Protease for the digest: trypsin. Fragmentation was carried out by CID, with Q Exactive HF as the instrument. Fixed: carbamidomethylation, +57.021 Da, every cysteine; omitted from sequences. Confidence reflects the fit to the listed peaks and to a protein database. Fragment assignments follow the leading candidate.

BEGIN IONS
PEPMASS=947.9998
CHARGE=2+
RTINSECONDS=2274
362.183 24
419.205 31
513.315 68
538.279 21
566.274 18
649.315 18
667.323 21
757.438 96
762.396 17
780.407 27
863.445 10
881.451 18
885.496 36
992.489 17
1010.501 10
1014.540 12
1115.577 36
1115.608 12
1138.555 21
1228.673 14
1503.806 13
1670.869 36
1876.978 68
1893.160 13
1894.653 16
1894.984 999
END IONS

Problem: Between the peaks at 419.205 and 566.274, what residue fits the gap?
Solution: Subtraction gives 147.069, which matches the residue mass of phenylalanine (F) (147.068).

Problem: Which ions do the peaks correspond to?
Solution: 513.315 is y(4) | 757.438 is y(6) | 885.496 is y(7) | 1014.540 is y(8) | 1228.673 is y(10) | 1670.869 is y(14) | 362.183 is b(3) | 419.205 is b(4) | 566.274 is b(5) | 667.323 is b(6) | 780.407 is b(7) | 881.451 is b(8) | 1010.501 is b(9) | 1138.555 is b(10) | 649.315 is b(6)-H2O | 762.396 is b(7)-H2O | 863.445 is b(8)-H2O | 992.489 is b(9)-H2O | 538.279 is a(5) | 1894.984 is parent

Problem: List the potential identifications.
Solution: {"(pyro)-QLHGFTITEQPFPLQR": 0.99}